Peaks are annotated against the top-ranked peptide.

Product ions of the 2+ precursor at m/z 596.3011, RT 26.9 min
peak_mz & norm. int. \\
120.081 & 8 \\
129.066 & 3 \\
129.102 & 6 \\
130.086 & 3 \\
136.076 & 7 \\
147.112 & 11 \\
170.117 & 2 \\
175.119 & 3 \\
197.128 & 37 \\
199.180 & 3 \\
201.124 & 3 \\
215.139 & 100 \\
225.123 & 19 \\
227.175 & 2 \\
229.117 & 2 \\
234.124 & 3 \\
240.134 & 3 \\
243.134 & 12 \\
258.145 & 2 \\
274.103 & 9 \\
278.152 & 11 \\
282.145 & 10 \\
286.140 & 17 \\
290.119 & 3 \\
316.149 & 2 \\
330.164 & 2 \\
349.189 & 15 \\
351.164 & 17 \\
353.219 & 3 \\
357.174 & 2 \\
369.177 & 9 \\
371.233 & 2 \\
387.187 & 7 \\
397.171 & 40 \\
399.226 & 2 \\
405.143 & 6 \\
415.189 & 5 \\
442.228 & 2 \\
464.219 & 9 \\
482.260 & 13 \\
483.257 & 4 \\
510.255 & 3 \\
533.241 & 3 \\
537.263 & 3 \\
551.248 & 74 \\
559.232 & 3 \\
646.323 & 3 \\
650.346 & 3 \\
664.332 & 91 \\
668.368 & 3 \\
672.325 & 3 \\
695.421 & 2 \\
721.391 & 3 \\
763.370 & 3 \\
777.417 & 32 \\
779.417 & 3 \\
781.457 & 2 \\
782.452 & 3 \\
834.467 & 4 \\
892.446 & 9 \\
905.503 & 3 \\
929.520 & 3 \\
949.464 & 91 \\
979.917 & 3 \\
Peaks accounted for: 147.112 y1, 278.152 y2, 349.189 y3, 464.219 y4, 551.248 y5, 664.332 y6, 777.417 y7, 892.446 y8, 949.464 y9, 243.134 b2, 129.102 y1-H2O, 130.086 y1-NH3, 533.241 y5-H2O, 646.323 y6-H2O, 225.123 b2-H2O, 282.145 b3-H2O, 397.171 b4-H2O, 510.255 b5-H2O, 215.139 a2, 199.180 internal II-CO, 201.124 internal IS, 227.175 internal II, 229.117 internal N[Deamidated]I, 274.103 internal SDA, 286.140 internal IGN[Deamidated], 316.149 internal ISD, 387.187 internal ISDA, 399.226 internal IGN[Deamidated]I, 405.143 internal SDAM
Best candidate: EIGN[Deamidated]IISDAMK
ID confidence: secure
Molecular formula: C50H86N12O19S
Theoretical neutral mass: 1190.5853 Da
Precursor mass error: +2.0 ppm
From protein: 60 kDa heat shock protein, mitochondrial (HSPD1, P10809)
Location: 181-191
Organism: Homo sapiens
Neutral mass: 1190.588 Da

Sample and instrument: The biological material was derived from Homo sapiens. Sample conditions: run type: fraction series; strain: HEK293; material: cells; fraction: 06. Digestion of the proteins employed trypsin. Fragmentation method: HCD.